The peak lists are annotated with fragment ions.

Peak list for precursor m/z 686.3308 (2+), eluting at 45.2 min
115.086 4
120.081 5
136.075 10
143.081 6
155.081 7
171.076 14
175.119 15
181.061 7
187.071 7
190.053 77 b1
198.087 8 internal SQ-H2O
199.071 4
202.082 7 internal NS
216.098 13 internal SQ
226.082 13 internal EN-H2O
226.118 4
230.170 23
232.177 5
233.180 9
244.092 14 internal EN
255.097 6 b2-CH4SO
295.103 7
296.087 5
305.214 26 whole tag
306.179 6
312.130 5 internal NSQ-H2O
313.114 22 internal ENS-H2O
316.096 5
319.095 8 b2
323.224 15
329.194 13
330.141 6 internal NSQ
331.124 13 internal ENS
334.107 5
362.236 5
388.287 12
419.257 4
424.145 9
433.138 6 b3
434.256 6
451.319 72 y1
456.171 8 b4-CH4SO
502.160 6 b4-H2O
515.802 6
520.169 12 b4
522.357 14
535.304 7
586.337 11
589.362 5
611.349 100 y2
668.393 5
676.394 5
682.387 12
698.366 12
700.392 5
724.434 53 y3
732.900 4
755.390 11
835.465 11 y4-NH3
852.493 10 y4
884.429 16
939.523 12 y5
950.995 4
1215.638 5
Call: [Acetyl]-M[Oxidation]ENSQLC[Carbamidomethyl]K[TMTpro]
Assignment confidence: near certain
Calculated mass: 1370.6495 Da | Mass error: -1.8 ppm | Matched intensity: 60% | Protein: Heterogeneous nuclear ribonucleoprotein A0 (HNRNPA0, Q13151) | Protein's organism: Homo sapiens | Neutral mass: 1370.647 Da | Order not shown by the fragments: none
Probably co-isolated: [TMTpro]-ETYGEM[Oxidation]ADC[Carbamidomethyl]C[Carbamidomethyl]AK[TMTpro], charge 3, m/z 686.98; its peaks: 522.36 y2, 535.30 b2, 682.39 y3, 698.37 b3, 755.39 b4, 884.43 b5

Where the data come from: Sample from Homo sapiens. Protease: trypsin. Fragmentation: HCD; instrument: Orbitrap Exploris 480.